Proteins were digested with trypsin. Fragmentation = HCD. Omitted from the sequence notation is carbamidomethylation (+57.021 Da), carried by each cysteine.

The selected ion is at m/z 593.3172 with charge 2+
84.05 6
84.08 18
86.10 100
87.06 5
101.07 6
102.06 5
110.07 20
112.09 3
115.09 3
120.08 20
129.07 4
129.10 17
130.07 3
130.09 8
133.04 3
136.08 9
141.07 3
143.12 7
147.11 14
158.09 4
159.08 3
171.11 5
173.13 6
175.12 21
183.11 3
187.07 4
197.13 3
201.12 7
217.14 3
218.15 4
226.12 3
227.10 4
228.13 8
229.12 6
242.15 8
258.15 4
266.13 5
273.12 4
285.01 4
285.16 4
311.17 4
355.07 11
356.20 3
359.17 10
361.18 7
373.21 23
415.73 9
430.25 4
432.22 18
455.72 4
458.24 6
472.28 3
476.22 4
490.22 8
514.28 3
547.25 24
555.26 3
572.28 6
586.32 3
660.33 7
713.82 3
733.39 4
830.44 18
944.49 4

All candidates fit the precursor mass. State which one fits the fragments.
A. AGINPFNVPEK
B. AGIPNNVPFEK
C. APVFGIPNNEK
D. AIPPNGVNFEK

A, peptide AGINPFNVPEK. b and y ions that find a matching peak: 11 for A, 5 for B, 1 for C and 1 for D.

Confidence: 0.99
Peak identities: imm(E-H2O) at 84.05 | imm(K-NH3) at 84.08 | imm(L/I) at 86.10 | imm(N) at 87.06 | a2 at 101.07 | imm(E) at 102.06 | imm(F) at 120.08 | b2 at 129.07 | y1-H2O at 129.10 | y1-NH3 at 130.09 | internal GI-CO at 143.12 | y1 at 147.11 | internal GI at 171.11 | internal VP at 197.13 | internal PE at 227.10 | internal IN at 228.13 | b3 at 242.15 | y2-H2O at 258.15 | internal GIN at 285.16 | internal NVP at 311.17 | b4 at 356.20 | internal NPF at 359.17 | y3 at 373.21 | y7++ at 415.73 | internal PFNV at 458.24 | y4 at 472.28 | y5 at 586.32 | y6 at 733.39 | y7 at 830.44 | y8 at 944.49